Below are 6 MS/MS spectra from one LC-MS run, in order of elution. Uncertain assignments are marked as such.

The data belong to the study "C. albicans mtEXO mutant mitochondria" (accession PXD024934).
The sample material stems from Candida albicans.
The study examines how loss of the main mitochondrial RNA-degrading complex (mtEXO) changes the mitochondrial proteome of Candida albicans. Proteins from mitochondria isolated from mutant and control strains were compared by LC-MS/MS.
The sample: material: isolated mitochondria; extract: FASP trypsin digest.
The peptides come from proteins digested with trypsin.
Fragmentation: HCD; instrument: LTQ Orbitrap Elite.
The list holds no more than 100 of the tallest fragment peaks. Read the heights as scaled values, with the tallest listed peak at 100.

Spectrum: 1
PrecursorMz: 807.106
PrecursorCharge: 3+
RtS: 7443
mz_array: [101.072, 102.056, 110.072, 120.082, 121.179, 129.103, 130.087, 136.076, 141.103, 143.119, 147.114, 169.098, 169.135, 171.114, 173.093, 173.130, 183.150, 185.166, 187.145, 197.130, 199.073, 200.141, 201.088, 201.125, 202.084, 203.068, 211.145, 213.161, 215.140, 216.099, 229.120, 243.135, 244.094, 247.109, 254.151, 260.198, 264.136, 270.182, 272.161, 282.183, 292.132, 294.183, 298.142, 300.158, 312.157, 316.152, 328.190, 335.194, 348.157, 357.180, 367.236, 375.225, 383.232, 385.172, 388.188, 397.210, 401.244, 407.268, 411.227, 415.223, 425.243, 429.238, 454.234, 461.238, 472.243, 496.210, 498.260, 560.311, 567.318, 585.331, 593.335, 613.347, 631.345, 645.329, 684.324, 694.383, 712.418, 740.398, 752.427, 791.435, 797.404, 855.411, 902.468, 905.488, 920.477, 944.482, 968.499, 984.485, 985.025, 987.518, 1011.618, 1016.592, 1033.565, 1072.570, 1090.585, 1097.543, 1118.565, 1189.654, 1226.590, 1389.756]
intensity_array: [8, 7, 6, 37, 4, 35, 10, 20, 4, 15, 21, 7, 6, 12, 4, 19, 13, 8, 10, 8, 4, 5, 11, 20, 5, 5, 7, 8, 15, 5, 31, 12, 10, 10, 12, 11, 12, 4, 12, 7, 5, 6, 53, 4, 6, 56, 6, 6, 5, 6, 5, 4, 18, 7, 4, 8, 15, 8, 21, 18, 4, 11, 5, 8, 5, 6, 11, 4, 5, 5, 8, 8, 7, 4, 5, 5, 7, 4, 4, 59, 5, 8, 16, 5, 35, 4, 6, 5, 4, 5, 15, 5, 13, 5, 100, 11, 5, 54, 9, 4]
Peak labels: {"a1+": 101.072, "imm(E)": 102.056, "y1-H2O+": 129.103, "y1-NH3+": 130.087, "imm(Y)": 136.076, "y1+": 147.114, "y2+": 260.198, "a2+": 264.136, "b2+": 292.132, "y3+": 375.225, "b3-NH3+": 388.188, "y9+": 1011.618}
Likeliest peptide: QYLESEDNSIKVPVVEIVDIK isolated at M+2, probability 0.50; alternatively other, probability 0.50

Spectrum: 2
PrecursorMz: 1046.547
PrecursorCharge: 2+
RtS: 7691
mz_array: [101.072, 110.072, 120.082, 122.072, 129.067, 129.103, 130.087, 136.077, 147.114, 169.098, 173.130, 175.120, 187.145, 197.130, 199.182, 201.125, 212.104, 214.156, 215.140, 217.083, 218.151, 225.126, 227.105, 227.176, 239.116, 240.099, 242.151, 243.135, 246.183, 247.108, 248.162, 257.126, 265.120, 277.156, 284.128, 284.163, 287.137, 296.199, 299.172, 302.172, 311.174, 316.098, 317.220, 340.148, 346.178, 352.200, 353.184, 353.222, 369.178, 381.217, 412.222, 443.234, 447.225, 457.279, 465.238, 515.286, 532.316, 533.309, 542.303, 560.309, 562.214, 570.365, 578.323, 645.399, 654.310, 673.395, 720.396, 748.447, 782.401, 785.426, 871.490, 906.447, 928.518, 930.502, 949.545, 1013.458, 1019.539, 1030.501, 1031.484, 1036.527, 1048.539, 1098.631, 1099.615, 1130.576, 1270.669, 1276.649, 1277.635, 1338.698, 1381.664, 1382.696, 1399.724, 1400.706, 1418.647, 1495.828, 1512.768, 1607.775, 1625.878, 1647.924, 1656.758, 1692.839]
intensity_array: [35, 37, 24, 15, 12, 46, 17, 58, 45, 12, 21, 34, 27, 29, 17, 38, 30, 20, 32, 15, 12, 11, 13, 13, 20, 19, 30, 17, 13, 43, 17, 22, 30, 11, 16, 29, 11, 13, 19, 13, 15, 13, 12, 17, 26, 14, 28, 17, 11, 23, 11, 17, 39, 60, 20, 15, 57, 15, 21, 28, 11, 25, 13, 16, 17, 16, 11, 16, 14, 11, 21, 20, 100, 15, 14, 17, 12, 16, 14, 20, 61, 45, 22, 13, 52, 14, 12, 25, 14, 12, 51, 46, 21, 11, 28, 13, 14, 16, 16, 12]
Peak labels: {"a1+": 101.072, "imm(F)": 120.082, "y1-H2O+": 129.103, "y1-NH3+": 130.087, "y1+": 147.114, "a2+": 214.156, "b2-NH3+": 225.126, "b2+": 242.151, "y2+": 246.183, "b3+": 299.172, "b4-NH3+": 381.217, "y4+": 457.279, "y5+": 570.365, "y9+": 1030.501, "prec-H2O++": 1036.527, "b12+": 1276.649, "y15+": 1692.839}
Likeliest peptide: QLGVSSLEFVDTEDLPNVK isolated at M+2, probability 0.99

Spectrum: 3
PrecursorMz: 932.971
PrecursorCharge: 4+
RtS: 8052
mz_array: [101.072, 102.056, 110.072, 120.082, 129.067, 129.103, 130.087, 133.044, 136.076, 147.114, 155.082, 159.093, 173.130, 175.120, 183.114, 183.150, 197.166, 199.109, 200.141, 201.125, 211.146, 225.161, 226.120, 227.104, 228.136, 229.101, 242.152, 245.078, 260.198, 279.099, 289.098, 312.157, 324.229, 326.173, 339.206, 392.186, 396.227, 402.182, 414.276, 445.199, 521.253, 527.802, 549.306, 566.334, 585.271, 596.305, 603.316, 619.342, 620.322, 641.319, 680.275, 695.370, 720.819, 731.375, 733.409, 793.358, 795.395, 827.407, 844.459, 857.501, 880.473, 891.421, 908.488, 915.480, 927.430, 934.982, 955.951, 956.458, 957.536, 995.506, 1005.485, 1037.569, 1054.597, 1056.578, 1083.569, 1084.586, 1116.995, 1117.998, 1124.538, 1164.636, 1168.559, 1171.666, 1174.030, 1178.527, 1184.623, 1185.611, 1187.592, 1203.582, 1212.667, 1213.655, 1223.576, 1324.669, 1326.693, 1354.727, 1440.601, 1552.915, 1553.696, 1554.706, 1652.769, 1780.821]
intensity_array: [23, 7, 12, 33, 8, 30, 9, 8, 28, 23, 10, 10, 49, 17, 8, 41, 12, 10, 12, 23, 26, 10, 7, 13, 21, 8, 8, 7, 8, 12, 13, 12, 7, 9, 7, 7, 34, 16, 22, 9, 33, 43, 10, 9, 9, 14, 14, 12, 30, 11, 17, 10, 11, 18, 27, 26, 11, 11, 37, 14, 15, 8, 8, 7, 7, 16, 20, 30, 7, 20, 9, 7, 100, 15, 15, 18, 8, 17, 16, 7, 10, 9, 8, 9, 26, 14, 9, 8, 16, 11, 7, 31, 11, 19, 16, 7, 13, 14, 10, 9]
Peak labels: {"imm(Q)": 101.072, "imm(E)": 102.056, "y1-H2O+": 129.103, "y1-NH3+": 130.087, "imm(C(cam))": 133.044, "imm(Y)": 136.076, "y1+": 147.114, "y2+": 260.198, "b2+": 279.099, "internal-PIL": 324.229, "internal-QLP": 339.206, "b3+": 392.186, "internal-IC(+57.02)Q": 402.182, "y9++": 527.802, "internal-PSNSPI": 596.305, "y5+": 603.316, "b5+": 680.275, "y6+": 731.375, "b6+": 793.358, "y7+": 844.459, "y8+": 957.536, "y9-NH3+": 1037.569, "y9+": 1054.597, "b19++": 1116.995, "b10+": 1178.527}
Likeliest peptide: YDIC(+57.02)QLPSNSPIEDDRAEEIVQVPILQDNNIK isolated at M+3, probability 0.85; alternatively other, probability 0.15

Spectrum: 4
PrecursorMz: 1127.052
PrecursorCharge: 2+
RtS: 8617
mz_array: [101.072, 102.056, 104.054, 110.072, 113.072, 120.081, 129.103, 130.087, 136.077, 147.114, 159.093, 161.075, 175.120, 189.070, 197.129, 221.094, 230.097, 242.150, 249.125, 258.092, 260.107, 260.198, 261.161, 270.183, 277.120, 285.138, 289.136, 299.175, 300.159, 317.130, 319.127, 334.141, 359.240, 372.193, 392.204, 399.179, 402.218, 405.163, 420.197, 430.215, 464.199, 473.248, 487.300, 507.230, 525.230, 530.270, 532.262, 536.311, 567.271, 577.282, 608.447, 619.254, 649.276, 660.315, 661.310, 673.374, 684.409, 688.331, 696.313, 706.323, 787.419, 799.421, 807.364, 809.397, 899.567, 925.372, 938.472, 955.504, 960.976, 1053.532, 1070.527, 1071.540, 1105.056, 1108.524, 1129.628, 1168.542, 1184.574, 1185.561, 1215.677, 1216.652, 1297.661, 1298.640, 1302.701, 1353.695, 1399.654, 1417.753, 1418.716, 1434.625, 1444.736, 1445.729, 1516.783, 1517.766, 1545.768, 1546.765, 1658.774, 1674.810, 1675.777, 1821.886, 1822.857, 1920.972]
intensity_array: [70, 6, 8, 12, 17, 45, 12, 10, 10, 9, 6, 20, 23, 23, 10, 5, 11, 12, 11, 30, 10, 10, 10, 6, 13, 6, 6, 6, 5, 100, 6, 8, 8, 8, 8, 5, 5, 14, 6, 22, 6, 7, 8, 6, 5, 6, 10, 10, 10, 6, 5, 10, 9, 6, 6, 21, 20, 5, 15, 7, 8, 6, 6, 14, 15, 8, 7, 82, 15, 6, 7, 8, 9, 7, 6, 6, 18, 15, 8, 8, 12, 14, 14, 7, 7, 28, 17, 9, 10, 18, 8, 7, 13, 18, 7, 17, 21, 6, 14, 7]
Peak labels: {"imm(Q)": 101.072, "imm(E)": 102.056, "imm(M)": 104.054, "imm(H)": 110.072, "imm(F)": 120.081, "y1-H2O+": 129.103, "y1-NH3+": 130.087, "y1+": 147.114, "a2+": 161.075, "b2+": 189.070, "y2+": 260.198, "a3+": 289.136, "b3+": 317.130, "internal-NHF": 399.179, "a4+": 402.218, "b4+": 430.215, "y4+": 536.311, "internal-PANHF": 567.271, "b5+": 577.282, "y5+": 673.374, "internal-PANHFE": 696.313, "b6+": 706.323, "y6+": 787.419, "b7+": 807.364, "y8-NH3+": 938.472, "y8+": 955.504, "y9+": 1070.527, "y10+": 1184.574, "y11+": 1297.661, "y12+": 1444.736, "y12+ 13C": 1445.729, "y13+": 1545.768, "y13+ 13C": 1546.765, "y14+": 1674.810, "y15+": 1821.886}
Likeliest peptide: GMQLFETFINDPANHFEIK isolated at M+2, probability 0.75; alternatively GMQLFETFIN(+0.98)DPANHFEIK isolated at M+1, probability 0.25

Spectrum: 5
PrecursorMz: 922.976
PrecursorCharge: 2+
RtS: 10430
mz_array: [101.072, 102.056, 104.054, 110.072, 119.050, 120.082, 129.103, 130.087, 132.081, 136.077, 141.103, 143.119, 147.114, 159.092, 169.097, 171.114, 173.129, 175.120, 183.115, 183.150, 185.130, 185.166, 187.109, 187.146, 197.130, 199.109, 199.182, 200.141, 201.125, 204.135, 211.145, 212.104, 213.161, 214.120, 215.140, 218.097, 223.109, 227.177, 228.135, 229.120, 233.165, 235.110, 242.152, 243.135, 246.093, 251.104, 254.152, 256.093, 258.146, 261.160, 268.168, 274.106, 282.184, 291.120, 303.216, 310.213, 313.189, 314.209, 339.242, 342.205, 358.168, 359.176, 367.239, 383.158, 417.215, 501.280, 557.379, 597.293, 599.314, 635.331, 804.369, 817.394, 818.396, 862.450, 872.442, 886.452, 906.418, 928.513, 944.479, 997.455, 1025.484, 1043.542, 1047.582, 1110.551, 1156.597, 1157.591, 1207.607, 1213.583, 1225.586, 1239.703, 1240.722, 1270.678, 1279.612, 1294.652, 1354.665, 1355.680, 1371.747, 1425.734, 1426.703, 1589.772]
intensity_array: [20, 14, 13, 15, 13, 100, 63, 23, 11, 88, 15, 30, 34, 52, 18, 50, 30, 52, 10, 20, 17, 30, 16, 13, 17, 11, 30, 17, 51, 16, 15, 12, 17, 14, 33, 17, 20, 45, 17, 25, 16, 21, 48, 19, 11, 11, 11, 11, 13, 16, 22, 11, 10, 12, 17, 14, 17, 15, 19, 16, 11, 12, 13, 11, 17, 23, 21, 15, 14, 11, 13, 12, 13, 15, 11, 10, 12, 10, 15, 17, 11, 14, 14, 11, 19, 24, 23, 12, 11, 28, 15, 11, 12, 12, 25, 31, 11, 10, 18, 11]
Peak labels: {"imm(E)": 102.056, "imm(F)": 120.082, "y1-H2O+": 129.103, "y1-NH3+": 130.087, "y1+": 147.114, "a2+": 173.129, "b2-H2O+": 183.115, "b2+": 201.125, "b3+": 314.209, "y5+": 597.293, "y9+": 1025.484, "y12-NH3+": 1279.612}
Likeliest peptide: SLLFSATVDEAISEFSK isolated at M+1, probability 0.65; alternatively other, probability 0.35

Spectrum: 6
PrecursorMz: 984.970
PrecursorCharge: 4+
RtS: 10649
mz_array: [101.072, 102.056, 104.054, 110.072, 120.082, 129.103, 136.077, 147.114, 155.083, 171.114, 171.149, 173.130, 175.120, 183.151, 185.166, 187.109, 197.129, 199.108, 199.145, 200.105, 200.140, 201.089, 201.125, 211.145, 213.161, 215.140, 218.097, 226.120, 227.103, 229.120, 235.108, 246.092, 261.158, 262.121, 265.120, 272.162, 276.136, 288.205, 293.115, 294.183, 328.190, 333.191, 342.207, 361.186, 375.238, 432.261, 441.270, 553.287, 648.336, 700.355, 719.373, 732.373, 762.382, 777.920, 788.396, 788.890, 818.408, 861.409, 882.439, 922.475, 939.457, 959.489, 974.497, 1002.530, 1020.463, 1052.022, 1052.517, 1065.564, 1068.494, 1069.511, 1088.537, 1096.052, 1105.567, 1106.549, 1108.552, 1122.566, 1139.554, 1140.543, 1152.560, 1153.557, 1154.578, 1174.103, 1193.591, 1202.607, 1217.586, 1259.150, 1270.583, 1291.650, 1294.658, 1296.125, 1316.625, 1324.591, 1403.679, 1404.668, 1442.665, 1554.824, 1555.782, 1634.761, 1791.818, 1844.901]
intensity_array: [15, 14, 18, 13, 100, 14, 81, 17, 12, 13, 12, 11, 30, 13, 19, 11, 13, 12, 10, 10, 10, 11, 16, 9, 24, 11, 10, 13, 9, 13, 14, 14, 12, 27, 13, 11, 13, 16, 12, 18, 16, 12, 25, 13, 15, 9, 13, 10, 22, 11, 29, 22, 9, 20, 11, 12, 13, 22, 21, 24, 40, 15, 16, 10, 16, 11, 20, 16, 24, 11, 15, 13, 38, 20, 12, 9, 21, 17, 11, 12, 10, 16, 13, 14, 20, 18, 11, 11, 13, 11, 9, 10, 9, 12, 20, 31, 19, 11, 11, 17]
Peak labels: {"imm(Q)": 101.072, "imm(E)": 102.056, "imm(M)": 104.054, "imm(F)": 120.082, "imm(Y)": 136.077, "y1+": 175.120, "a2+": 265.120, "internal-SLA": 272.162, "b2+": 293.115, "y3+": 333.191, "internal-N(+0.98)LL": 342.207, "y4+": 432.261, "y6+": 648.336, "y7+": 719.373, "y8+": 882.439, "y9+": 939.457, "b8+": 1020.463, "y10+": 1068.494, "y11+": 1139.554, "y12+": 1270.583, "y13-NH3+": 1324.591, "y14+": 1442.665}
Likeliest peptide: YELENEEITSDVAQFSLANN(+0.98)LLTAMAEGYASEVSAR, probability 0.30; alternatively YELENEEITSDVAQFSLAN(+0.98)NLLTAMAEGYASEVSAR, probability 0.30; alternatively YELENEEITSDVAQFSLANNLLTAMAEGYASEVSAR isolated at M+1, probability 0.20; alternatively YELENEEITSDVAQ(+0.98)FSLANNLLTAMAEGYASEVSAR, probability 0.05; alternatively other, probability 0.15